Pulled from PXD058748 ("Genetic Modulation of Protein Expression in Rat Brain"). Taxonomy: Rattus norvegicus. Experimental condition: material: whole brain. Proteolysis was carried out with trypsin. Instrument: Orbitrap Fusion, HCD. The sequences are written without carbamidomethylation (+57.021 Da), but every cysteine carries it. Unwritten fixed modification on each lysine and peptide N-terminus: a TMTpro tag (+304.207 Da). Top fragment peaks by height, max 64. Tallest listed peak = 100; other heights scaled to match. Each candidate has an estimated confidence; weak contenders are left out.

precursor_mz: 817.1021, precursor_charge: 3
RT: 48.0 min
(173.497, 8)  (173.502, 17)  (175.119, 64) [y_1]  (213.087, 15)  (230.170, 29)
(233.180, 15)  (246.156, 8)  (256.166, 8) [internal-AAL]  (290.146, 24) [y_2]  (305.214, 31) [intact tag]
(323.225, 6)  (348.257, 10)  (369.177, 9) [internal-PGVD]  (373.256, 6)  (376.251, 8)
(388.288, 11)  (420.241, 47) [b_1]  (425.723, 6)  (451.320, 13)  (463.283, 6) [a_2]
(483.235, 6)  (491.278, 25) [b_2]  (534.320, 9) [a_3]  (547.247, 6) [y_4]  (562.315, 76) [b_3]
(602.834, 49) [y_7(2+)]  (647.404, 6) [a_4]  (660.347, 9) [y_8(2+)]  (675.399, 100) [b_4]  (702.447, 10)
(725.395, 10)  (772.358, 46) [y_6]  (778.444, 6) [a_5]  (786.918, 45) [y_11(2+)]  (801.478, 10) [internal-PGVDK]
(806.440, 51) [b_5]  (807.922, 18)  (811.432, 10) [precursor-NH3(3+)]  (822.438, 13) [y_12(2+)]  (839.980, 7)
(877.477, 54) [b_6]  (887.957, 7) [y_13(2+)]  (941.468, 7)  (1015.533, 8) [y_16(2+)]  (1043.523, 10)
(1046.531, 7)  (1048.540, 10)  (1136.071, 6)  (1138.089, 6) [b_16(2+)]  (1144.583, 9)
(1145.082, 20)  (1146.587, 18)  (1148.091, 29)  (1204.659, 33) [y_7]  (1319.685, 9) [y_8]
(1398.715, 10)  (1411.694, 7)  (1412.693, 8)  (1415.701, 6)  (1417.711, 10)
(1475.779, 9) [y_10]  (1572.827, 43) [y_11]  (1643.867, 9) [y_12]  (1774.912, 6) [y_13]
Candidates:
1) DAALMAPGVDKPQQEDR [confident]
PTMs: only the fixed ones
Elemental formula: C92[13C]14H175N25[15N]4O34S
Bond coverage: 13 of 16
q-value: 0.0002
Protein match: Protein cordon-bleu (Cobl, D3ZUI5)
Observed mass: 2448.284 Da
Order taken from the database: G8-V9, P12-Q13, Q14-E15